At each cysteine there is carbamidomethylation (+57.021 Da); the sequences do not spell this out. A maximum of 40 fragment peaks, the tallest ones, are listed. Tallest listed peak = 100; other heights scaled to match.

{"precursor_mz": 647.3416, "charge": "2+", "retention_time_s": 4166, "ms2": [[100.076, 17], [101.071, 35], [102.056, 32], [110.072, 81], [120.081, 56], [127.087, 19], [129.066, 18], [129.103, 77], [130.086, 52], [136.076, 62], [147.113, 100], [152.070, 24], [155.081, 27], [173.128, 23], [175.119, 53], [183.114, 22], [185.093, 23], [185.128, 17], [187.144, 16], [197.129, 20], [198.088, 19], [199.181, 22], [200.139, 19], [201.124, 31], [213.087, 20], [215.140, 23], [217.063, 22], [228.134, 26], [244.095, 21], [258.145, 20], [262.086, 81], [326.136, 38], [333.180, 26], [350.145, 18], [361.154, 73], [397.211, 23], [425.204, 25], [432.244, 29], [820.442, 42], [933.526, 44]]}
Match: M[Oxidation]NVITSTVVGEK (0.99)
Modified residues: oxidation on M1
Intensity explained: 43%
Bond coverage: 6 of 11
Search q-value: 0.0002
From protein: Platelet-activating factor acetylhydrolase homolog 2 (paf-2, Q22943)
Residues whose order the peaks leave open: M1-N2, T5-V8, G10-E11
Assigned peaks:
* 102.056 = immonium E
* 129.103 = y1-H2O
* 130.086 = y1-NH3
* 147.113 = y1
* 198.088 = b2-CH4SO
* 258.145 = y2-H2O
* 262.086 = b2
* 333.180 = y3
* 361.154 = b3
* 432.244 = y4
* 820.442 = y8
* 933.526 = y9

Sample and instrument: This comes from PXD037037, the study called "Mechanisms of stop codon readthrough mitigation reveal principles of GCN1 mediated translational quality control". Organisms in this study: Caenorhabditis elegans and Homo sapiens. The proteins were cleaved with trypsin. MS instrument: Q Exactive HF | fragmentation: HCD.